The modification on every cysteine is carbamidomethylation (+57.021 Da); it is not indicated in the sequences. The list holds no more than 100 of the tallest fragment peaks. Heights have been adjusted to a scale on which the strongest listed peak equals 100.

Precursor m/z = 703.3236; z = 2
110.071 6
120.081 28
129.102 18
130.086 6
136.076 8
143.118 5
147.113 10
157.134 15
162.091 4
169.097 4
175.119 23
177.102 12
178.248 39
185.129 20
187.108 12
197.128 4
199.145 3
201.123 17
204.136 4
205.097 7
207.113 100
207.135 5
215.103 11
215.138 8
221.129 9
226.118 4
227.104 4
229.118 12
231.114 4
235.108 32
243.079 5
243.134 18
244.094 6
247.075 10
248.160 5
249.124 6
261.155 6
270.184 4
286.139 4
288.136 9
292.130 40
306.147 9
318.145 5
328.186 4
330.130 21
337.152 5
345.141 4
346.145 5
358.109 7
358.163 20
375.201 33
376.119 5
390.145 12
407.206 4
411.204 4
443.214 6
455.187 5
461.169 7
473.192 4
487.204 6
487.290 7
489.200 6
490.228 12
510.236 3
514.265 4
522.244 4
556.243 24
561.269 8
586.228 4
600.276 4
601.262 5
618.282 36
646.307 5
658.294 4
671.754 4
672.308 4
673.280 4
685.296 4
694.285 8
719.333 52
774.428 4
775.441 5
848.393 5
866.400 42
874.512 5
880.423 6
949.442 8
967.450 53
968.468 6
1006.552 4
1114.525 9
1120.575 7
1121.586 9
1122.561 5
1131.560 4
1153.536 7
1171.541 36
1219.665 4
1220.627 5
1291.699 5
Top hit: SFGFTFTGADGGNK, probability 99%
PTMs: none
Formula: C63H88N16O21
Theoretical neutral mass: 1404.6310 Da
Mass error: +1.2 ppm
Cleavages seen: 11 of 13
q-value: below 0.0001
Residues whose order the peaks leave open: S1-F2
Explained peaks: 120.081 -> F immonium, 129.102 -> y1-H2O, 130.086 -> y1-NH3, 147.113 -> y1, 177.102 -> internal FG-CO, 205.097 -> internal FG, 207.113 -> a2, 221.129 -> internal FT-CO, 231.114 -> internal FT-H2O, 235.108 -> b2, 244.094 -> internal GAD, 249.124 -> internal FT, 261.155 -> y2, 288.136 -> internal GFT-H2O, 292.130 -> b3, 306.147 -> internal GFT, 345.141 -> internal TGAD, 375.201 -> y4, 490.228 -> y5, 522.244 -> b5-H2O, 561.269 -> y6, 600.276 -> y7-H2O, 601.262 -> y7-NH3, 618.282 -> y7, 719.333 -> y8, 848.393 -> y9-H2O, 866.400 -> y9, 949.442 -> y10-H2O, 967.450 -> y10, 1114.525 -> y11, 1153.536 -> y12-H2O, 1171.541 -> y12

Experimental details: The sample analysed here came from Moorella thermoacetica ATCC 39073. The digesting enzyme was trypsin. The peptide ions were fragmented by HCD; the mass spectrometer was Orbitrap Fusion Lumos.